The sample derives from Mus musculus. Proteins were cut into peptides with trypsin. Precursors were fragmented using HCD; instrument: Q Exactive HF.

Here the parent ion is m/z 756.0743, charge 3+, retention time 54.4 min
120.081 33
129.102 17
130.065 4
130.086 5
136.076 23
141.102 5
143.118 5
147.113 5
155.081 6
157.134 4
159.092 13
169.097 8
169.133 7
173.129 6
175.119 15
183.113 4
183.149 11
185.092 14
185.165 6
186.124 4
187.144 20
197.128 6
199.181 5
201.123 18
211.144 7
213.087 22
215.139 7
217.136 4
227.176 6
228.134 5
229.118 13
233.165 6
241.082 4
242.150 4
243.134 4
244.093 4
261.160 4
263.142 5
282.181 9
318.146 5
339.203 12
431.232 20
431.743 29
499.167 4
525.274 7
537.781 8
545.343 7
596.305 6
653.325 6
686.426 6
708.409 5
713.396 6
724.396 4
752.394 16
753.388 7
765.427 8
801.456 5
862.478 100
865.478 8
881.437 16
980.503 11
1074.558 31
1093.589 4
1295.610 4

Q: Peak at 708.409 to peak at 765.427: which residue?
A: The interval measures 57.018 and matches glycine (G), residue mass 57.021.

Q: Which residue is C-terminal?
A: R (arginine).

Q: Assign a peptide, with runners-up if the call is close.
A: VEPIQGEAGVIVPDPGYLTGVR
Confidence: secure, 99%
Other contenders: none

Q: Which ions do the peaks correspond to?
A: Y immonium (136.08), int PG (155.08), int VP-CO (169.13), y1 (175.12), int PI-CO (183.15), int PD-CO (185.09), int LT-CO (187.14), int VP (197.13), a2 (201.12), int PI (211.14), int PD (213.09), int LT (215.14), int AGV (228.13), b2 (229.12), int IQ (242.15), int PGY (318.15), int PIQ (339.20), int PGYL (431.23), y8 2+ (431.74), y10 2+ (537.78), y5 (545.34), int PIQGEA (596.31), y6 (708.41), y14-NH3 2+ (713.40), y7 (765.43), y8 (862.48), b9 (881.44), b10 (980.50), y10 (1074.56), b11 (1093.59)

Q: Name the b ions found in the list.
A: b2, b9, b10 and b11.